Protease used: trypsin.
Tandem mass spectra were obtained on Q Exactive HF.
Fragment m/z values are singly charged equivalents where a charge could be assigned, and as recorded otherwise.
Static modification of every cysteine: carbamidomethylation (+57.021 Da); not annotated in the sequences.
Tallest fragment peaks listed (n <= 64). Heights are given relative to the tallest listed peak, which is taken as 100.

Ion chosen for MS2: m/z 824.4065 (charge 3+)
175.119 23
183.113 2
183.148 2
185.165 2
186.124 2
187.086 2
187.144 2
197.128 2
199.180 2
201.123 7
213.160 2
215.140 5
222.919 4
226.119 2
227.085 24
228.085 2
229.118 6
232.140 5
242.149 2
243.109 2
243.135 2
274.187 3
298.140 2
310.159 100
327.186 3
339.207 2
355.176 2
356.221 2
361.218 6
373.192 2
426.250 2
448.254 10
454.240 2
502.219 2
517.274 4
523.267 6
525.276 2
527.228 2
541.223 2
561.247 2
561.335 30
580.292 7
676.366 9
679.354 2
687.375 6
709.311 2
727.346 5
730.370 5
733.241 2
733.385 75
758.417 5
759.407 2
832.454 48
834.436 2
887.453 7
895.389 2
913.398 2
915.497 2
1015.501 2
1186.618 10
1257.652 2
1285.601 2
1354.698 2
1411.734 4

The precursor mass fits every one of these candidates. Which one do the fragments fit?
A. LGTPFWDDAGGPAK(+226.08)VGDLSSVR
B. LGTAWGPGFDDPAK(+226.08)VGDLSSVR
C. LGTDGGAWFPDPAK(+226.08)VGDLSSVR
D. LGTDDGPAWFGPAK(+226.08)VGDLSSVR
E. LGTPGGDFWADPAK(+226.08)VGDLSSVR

Option: D; peptide: LGTDDGPAWFGPAK(+226.08)VGDLSSVR. How many b and y ions match? 13 for A, 13 for B, 12 for C, 15 for D and 12 for E.

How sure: fairly confident
What each peak is: y1+ 175.12; int. LS-H2O 183.11; int. LS 201.12; int. GPA 226.12; int. DL 229.12; y2+ 274.19; int. PAW 355.18; y3+ 361.22; y4+ 448.25; b5+ 502.22; int. PAK(+226.08) 523.27; b6-H2O+ 541.22; y5+ 561.34; int. GPAK(+226.08) 580.29; y6+ 676.37; b8-H2O+ 709.31; y7+ 733.39; y8+ 832.45; b9-H2O+ 895.39; b9+ 913.40; y9+ 1186.62; y10+ 1257.65; b13+ 1285.60; y11+ 1354.70; y12+ 1411.73